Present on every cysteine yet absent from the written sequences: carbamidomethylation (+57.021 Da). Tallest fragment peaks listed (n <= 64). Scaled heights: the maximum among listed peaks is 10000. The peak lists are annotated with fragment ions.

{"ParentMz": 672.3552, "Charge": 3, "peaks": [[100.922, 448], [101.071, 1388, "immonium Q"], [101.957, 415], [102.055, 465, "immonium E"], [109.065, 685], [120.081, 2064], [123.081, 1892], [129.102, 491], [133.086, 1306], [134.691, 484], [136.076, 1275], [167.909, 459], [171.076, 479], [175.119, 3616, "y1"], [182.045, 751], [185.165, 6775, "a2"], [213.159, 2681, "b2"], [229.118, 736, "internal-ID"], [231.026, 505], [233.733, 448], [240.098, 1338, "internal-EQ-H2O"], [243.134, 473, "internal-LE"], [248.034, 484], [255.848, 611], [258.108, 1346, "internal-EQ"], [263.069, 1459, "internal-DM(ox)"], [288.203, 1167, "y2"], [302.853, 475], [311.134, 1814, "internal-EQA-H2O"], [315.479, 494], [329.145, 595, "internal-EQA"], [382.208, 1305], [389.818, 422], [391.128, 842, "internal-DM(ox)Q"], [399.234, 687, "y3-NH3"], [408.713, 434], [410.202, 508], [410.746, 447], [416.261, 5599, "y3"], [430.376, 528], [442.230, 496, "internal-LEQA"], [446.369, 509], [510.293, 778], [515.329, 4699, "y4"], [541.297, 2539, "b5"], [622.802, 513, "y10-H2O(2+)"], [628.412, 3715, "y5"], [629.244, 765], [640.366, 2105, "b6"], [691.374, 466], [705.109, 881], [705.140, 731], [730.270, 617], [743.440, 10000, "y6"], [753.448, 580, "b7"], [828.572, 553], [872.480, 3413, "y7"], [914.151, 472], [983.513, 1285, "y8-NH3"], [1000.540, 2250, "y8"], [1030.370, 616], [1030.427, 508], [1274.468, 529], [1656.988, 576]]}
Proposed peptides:
1. VLEQAVIDM(ox)QEDLVQLR (99%)
Molecular formula: C86H147N23O30S
Calculated monoisotopic mass: 2014.0405 Da
Mass error: +1.6 ppm
Intensity explained: 71%
Bond coverage: 12 of 16
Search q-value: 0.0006
Protein match: Membrane-associated protein Vipp1 (vipp1, Q55707)
Residues whose order the peaks leave open: V1-L2, E3-A5, D8-M9

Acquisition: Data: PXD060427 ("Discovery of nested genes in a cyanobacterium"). Sample from Synechocystis sp. PCC 6803. Sample conditions: strain: PCC 6803; material: cells; genotype: wild type with plasmid pVZ322S expressing Slr1079-3xFLAG; treatment: bait: Slr1079-3xFLAG; time: 24 h after rhamnose induction; medium: CD medium (high-density cultivation); extract: anti-FLAG co-immunoprecipitation eluate. Peptides were produced with trypsin as the protease. Source instrument: Q Exactive HF. Processing: isotope clusters collapsed and converted to charge 1; other peaks left as measured.